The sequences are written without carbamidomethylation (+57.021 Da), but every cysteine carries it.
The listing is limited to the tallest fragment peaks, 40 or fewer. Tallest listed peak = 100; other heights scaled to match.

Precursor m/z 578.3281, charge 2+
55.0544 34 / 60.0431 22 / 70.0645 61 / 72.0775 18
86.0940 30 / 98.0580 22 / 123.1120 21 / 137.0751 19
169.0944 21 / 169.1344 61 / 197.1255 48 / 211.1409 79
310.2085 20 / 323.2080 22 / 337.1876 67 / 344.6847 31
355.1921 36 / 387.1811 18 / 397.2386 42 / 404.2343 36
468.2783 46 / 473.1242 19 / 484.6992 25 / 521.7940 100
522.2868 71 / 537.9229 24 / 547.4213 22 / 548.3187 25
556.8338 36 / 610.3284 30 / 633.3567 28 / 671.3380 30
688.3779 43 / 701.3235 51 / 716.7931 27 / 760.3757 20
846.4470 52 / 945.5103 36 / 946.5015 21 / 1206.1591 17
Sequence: IPVSAPPGVYR
Conf.: almost certain, 99%
Chemical formula: C54H86N14O14
Theoretical neutral mass: 1154.6448 Da
Explained intensity: 43%
Stretches of unproven order: P6-R11
Ions assigned: 688.3779 y_6; 344.6847 y_6(2+); 846.4470 y_8; 945.5103 y_9; 521.7940 y_10(2+); 211.1409 b_2; 310.2085 b_3; 397.2386 b_4; 468.2783 b_5; 671.3380 y_6-NH3; 60.0431 immonium S; 70.0645 immonium P; 72.0775 immonium V; 86.0940 immonium L/I

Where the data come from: The sample comes from Morus alba. The sample: material: suspension culture cells; extract: total protein, phenol extraction, tryptic digest. The proteins had been digested by trypsin. Instrument: 6550 iFunnel Q-TOF LC/MS; fragmentation: CID.